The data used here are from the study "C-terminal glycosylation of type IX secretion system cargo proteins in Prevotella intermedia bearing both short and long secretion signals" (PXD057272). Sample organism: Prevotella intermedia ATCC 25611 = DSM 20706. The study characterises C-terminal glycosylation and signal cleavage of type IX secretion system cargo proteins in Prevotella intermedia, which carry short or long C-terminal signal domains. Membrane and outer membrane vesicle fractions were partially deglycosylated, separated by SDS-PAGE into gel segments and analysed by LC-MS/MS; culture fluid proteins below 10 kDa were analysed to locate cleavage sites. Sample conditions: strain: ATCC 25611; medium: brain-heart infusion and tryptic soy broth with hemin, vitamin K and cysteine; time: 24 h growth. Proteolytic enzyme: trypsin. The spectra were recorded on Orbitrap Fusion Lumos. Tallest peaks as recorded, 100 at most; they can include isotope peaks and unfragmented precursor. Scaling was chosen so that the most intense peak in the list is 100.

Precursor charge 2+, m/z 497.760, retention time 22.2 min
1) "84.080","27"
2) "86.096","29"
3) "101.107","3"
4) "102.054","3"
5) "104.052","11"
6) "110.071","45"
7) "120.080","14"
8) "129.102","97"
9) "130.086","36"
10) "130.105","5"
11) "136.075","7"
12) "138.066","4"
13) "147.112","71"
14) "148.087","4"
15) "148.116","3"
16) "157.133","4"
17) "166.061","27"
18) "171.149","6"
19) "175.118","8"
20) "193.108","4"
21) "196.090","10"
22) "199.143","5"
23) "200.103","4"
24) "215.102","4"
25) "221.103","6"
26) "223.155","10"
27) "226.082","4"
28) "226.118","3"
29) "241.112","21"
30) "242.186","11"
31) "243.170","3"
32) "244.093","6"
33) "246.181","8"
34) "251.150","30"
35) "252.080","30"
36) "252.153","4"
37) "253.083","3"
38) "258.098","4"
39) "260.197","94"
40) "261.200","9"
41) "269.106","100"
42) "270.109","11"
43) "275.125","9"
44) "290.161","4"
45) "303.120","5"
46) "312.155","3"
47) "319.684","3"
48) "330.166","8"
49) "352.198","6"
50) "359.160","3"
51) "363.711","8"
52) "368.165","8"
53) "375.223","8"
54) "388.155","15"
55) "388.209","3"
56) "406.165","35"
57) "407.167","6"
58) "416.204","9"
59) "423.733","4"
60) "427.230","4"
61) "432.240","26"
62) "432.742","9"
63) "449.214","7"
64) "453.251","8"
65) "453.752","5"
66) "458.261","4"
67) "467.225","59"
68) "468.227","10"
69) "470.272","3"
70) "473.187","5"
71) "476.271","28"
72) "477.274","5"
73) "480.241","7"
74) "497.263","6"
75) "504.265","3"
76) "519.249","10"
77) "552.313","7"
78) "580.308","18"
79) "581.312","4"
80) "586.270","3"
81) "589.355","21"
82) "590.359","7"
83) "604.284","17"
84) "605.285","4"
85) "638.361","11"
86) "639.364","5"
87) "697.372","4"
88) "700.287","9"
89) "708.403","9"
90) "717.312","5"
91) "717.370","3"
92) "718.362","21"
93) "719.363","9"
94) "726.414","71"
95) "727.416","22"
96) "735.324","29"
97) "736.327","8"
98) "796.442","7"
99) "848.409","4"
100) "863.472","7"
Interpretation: MHHLTDLK
Assignment confidence: 99%
Share of listed intensity explained: 75% | Bonds covered: 7 of 7 | Residues the ladder does not order: none
Annotated peaks: 84.080 [imm. K-NH3]; 86.096 [imm. L/I]; 101.107 [imm. K]; 104.052 [imm. M]; 110.071 [imm. H]; 129.102 [y1-H2O]; 130.086 [y1-NH3]; 130.105 [y1-H2O isotope]; 147.112 [y1]; 148.116 [y1 isotope]; 223.155 [int(HL-CO)]; 241.112 [a2]; 242.186 [y2-H2O]; 243.170 [y2-NH3]; 251.150 [int(HL)]; 252.153 [int(HL) isotope]; 260.197 [y2]; 261.200 [y2 isotope]; 269.106 [b2]; 270.109 [b2 isotope]; 275.125 [int(HH)]; 312.155 [int(LTD-H2O)]; 330.166 [int(LTD)]; 352.198 [int(HLT)]; 359.160 [b6-H2O++]; 363.711 [y6++]; 368.165 [b6++]; 375.223 [y3]; 388.155 [b3-H2O]; 388.209 [int(HHL)]; 406.165 [b3]; 407.167 [b3 isotope]; 432.240 [y7++]; 432.742 [y7++ isotope]; 458.261 [y4-H2O]; 467.225 [int(HLTD)]; 468.227 [int(HLTD) isotope]; 476.271 [y4]; 477.274 [y4 isotope]; 519.249 [b4]; 589.355 [y5]; 590.359 [y5 isotope]; 708.403 [y6-H2O]; 717.312 [b6-H2O]; 726.414 [y6]; 727.416 [y6 isotope]; 735.324 [b6]; 736.327 [b6 isotope]; 848.409 [b7]; 863.472 [y7]